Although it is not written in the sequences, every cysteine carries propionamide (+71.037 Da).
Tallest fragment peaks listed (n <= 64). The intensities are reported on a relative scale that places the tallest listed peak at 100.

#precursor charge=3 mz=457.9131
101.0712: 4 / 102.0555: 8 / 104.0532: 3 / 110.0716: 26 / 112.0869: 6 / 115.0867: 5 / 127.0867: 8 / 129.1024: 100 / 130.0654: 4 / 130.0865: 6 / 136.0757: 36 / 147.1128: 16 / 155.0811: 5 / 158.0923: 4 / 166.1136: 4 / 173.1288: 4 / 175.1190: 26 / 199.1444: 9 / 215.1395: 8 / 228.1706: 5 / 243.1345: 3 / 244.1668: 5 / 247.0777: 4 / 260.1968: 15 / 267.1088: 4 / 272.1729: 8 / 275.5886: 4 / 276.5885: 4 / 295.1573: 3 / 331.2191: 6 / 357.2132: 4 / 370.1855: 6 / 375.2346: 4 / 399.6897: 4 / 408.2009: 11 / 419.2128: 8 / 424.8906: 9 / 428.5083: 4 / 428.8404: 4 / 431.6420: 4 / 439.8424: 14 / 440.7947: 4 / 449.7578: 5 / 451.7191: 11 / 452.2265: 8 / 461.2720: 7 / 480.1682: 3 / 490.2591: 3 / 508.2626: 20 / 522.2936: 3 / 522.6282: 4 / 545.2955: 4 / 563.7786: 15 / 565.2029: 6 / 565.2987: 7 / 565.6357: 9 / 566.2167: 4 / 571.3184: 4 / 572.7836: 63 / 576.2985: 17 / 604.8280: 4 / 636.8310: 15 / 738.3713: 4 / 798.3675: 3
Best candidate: VKELSPEEERR
Confidence: secure
Not ruled out: none
PTMs: none
Calculated monoisotopic mass: 1370.7154 Da
Precursor error: +1.5 ppm
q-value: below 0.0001
Source protein: Glycogenin-2 (GYG2, O15488)
Position in protein: 464-474
Organism: Homo sapiens
Neutral mass: 1370.717 Da
Order not shown by the fragments: P6-E7
Marked peaks: y9++ 572.7836 | y1 175.1190 | y8++ 508.2626 | y9-H2O++ 563.7786 | y10++ 636.8310 | y6++ 408.2009 | y7++ 451.7191 | y10+++ 424.8906 | immonium E 102.0555 | immonium R-NH3 112.0869 | y2 331.2191 | b2 228.1706 | y6-NH3++ 399.6897 | b3 357.2132 | y2++ 166.1136 | y1-NH3 158.0923 | y6-NH3 798.3675 | y4++ 295.1573

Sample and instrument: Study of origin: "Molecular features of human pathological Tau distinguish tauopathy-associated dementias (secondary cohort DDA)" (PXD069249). The sample was obtained from Homo sapiens. Pathological Tau was isolated from post-mortem brain tissue of people with different tauopathies to find disease-specific molecular features. This subset compares progressive supranuclear palsy, corticobasal degeneration and Pick's disease in one brain region (Brodmann area 39). Recorded for this sample: material: brain tissue, Brodmann area 39; extract: sarkosyl-insoluble fraction; clinical group: Pick's disease. Enzyme used for proteolysis: trypsin. Recorded with HCD fragmentation (instrument: Q Exactive HF).